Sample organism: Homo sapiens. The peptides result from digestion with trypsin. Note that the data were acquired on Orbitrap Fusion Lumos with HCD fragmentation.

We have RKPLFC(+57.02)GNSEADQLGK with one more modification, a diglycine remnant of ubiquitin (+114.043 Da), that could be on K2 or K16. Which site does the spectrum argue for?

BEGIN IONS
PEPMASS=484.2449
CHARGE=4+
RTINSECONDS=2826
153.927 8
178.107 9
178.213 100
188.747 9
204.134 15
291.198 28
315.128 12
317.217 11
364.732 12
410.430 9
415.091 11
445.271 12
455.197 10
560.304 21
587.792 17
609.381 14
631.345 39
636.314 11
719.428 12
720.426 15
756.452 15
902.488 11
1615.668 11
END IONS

RK(+114.04)PLFC(+57.02)GNSEADQLGK, modified at K2. Localization to K2 is in line with y5 at 560.304, b9²⁺ at 587.792 and y6 at 631.345; localization to K16 is not.

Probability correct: 0.99
Interpreted peaks: 204.134 y2, 315.128 int ADQ, 317.217 y3, 445.271 y4, 560.304 y5, 587.792 b9²⁺, 609.381 b4, 631.345 y6, 756.452 b5